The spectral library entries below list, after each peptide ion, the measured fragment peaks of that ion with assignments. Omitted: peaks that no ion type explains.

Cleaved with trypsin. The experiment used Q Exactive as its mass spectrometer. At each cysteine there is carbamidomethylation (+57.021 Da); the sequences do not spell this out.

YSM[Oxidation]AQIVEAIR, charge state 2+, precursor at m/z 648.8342
158.092	3	y1-NH3
175.119	36	y1
191.085	8	int(M[Oxidation]A-CO)
200.103	7	int(AQ)
219.080	11	int(M[Oxidation]A)
223.108	18	a2
235.075	16	int(SM[Oxidation])
251.103	8	b2
271.177	3	y2-NH3
288.100	3	int(SM[Oxidation]A-H2O)
288.203	8	y2
306.112	12	int(SM[Oxidation]A)
334.141	3	b3-CH4SO
342.215	3	y3-NH3
347.139	10	int(M[Oxidation]AQ)
359.240	31	y3
380.128	22	b3-H2O
398.139	22	b3
434.171	3	int(SM[Oxidation]AQ)
469.179	7	b4
488.283	31	y4
533.235	4	b5-CH4SO
587.353	72	y5
597.237	4	b5
700.436	88	y6
810.489	4	y7-H2O
811.472	14	y7-NH3
828.496	67	y7
882.506	3	y8-NH3
899.532	100	y8
982.565	12	y9-CH4SO
1069.602	11	y10-CH4SO
Certainty: 99%